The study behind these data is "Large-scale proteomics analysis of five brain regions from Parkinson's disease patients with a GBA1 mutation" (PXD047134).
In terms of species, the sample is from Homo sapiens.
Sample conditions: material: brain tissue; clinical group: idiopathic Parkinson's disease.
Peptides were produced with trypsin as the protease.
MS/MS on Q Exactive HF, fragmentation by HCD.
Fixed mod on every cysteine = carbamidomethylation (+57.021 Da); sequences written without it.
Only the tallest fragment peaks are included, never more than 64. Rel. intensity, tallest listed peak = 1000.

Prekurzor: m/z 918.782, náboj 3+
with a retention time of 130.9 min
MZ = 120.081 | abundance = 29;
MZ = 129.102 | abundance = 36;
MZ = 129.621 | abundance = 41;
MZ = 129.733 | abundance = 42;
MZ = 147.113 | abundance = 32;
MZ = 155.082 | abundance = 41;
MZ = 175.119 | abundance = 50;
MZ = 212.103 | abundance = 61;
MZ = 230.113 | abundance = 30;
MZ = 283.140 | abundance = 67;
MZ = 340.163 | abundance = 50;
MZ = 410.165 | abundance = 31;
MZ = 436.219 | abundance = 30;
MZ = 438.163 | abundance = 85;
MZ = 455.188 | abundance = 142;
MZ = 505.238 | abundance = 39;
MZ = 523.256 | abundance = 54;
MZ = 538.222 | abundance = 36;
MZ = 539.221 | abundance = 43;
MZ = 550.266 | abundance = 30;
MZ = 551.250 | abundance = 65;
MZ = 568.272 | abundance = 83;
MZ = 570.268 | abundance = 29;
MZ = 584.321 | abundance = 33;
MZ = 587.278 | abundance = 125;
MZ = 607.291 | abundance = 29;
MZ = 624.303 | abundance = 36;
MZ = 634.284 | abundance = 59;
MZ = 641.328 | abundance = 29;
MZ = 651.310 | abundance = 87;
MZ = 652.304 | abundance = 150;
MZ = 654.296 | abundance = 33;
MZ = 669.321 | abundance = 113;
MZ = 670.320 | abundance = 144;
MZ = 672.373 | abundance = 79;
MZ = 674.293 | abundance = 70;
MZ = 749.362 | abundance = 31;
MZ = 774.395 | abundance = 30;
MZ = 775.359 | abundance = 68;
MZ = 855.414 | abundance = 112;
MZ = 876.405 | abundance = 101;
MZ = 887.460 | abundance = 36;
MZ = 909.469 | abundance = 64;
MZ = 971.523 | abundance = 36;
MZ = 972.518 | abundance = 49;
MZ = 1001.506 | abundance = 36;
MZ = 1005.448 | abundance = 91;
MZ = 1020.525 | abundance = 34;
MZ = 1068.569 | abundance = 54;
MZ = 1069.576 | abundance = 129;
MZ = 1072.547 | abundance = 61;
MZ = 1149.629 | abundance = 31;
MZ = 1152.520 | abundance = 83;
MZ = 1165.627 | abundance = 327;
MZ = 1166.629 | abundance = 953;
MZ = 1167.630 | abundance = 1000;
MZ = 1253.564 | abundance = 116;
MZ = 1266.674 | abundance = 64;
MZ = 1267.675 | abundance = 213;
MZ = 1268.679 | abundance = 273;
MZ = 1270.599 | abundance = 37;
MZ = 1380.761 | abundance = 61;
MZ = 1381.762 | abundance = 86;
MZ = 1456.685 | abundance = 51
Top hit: KGTLGAMDLGGASTQITFETTSPAEDR
Reliability: 0.90
Competing matches: none
Modifications: none | Bond coverage: 10 of 26 | Protein: Ectonucleoside triphosphate diphosphohydrolase 2 (ENTPD2, Q9Y5L3) | Residues the ladder does not order: K1-L9, S13-I16, T21-S22, P23-D26
Identified fragments: 175.119: y1, 587.278: y5, 775.359: y7, 876.405: y8, 1005.448: y9, 1152.520: y10, 1253.564: y11, 887.460: b9, 1001.506: b11, 1072.547: b12, 120.081: immonium F
Further peaks fit a co-eluting peptide: DGPNALTPPPTTPEWIK (2+), giving 147.113: y1, 455.188: b5, 568.272: b6, 669.321: b7, 672.373: y5, 971.523: y8, 1068.569: y9, 1165.627: y10, 1266.674: y11